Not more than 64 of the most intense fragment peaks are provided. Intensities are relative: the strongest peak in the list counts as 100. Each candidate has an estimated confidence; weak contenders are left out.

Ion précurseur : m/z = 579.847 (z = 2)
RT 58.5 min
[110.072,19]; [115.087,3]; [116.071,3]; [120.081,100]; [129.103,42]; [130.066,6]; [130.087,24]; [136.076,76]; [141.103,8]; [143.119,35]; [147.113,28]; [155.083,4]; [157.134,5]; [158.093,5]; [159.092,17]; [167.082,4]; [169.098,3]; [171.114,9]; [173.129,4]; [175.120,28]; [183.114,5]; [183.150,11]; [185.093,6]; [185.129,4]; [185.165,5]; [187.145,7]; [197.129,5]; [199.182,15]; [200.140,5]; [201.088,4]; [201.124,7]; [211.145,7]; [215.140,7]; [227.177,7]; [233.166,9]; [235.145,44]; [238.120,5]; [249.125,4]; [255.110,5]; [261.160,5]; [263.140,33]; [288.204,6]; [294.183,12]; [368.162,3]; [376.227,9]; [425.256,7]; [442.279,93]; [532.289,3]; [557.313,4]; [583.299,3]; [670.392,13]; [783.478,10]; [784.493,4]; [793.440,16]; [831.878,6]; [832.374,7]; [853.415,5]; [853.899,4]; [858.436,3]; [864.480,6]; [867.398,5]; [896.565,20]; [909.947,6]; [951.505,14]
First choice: YVLILDPGIR (99%)
Elemental formula: C55H91N13O14
Bond coverage: 7 of 9
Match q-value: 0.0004
Measured neutral mass: 1157.679 Da
Order not shown by the fragments: Y1-V2, P7-G8
Matched peaks:
175.12: y1
288.20: y2
442.28: y4
557.31: y5
670.39: y6
783.48: y7
896.57: y8
263.14: b2
376.23: b3
158.09: y1-NH3
425.26: y4-NH3
235.15: a2
136.08: immonium Y

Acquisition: Proteolysis was carried out with trypsin. Note that fragmentation was by HCD.